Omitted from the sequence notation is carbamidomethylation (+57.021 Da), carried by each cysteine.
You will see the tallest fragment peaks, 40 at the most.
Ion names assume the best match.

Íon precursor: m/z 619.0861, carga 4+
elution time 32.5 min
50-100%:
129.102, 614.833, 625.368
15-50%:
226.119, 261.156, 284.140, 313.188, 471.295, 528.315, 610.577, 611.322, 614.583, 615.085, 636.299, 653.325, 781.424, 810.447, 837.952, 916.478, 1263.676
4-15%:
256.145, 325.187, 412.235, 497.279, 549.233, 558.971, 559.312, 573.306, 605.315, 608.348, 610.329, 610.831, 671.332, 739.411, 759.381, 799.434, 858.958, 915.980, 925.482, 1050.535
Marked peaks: 129.102 y1-H2O+, 226.119 int. PQ, 256.145 y5-NH3++, 261.156 y2+, 284.140 int. PW, 313.188 y6++, 325.187 int. PQV, 412.235 int. KPW, 471.295 y4+, 528.315 y5+, 558.971 y15+++, 614.583 precursor-H2O++++, 614.833 precursor-NH3++++, 615.085 precursor-NH3++++ 13C, 625.368 y6+, 653.325 b6-H2O+, 671.332 b6+, 739.411 y7+, 781.424 b7-H2O+, 799.434 b7+, 810.447 y8+, 837.952 y15++, 858.958 b15-H2O++, 915.980 b16-H2O++, 916.478 b16-NH3++, 1263.676 y12+
Best hit: EGKENLKPWKPQVEANPGPLNK (prob. 0.90)
Molecular formula: C111H177N31O33; Calculated mass: 2472.3125 Da; Error: +1.1 ppm

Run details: Taxon: Homo sapiens. The digestion used trypsin. Fragmentation: HCD.